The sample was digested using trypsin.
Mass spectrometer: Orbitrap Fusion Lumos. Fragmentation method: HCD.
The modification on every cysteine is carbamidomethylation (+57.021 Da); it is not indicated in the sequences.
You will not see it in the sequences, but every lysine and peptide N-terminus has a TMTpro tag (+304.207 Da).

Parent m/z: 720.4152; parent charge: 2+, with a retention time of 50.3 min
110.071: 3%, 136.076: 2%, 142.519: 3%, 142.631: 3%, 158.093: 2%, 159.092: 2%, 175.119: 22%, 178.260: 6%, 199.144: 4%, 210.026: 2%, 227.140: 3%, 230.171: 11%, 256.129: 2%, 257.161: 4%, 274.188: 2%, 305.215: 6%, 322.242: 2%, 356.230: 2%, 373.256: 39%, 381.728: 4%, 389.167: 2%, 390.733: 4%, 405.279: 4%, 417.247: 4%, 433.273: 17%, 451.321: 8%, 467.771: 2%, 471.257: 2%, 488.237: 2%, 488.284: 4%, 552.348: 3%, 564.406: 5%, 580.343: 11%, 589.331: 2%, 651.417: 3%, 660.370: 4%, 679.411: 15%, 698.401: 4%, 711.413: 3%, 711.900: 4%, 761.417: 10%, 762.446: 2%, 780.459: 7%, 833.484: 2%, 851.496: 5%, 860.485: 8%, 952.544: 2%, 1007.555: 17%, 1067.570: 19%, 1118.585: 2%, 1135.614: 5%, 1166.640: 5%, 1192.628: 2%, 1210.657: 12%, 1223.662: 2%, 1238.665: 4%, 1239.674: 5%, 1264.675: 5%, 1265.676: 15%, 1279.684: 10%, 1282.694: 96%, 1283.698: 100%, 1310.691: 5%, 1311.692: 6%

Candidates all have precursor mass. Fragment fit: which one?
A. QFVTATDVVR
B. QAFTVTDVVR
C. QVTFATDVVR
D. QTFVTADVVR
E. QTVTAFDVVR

Option A. The number of matched b and y ions is 17 for A, 11 for B, 13 for C, 11 for D and 9 for E.

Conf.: high, 99%
Ions assigned:
* 175.119 = y1
* 274.188 = y2
* 373.256 = y3
* 488.284 = y4
* 589.331 = y5
* 660.370 = y6
* 761.417 = y7
* 860.485 = y8
* 1007.555 = y9
* 433.273 = b1
* 580.343 = b2
* 679.411 = b3
* 780.459 = b4
* 851.496 = b5
* 952.544 = b6
* 1067.570 = b7
* 1166.640 = b8
* 158.093 = y1-17
* 257.161 = y2-17
* 356.230 = y3-17
* 471.257 = y4-17
* 762.446 = b4-18
* 833.484 = b5-18
* 405.279 = a1
* 552.348 = a2
* 651.417 = a3
* 711.413 = precursor-18(2+)
* 711.900 = precursor-17(2+)
* 389.167 = TATD internal
* 305.215 = whole tag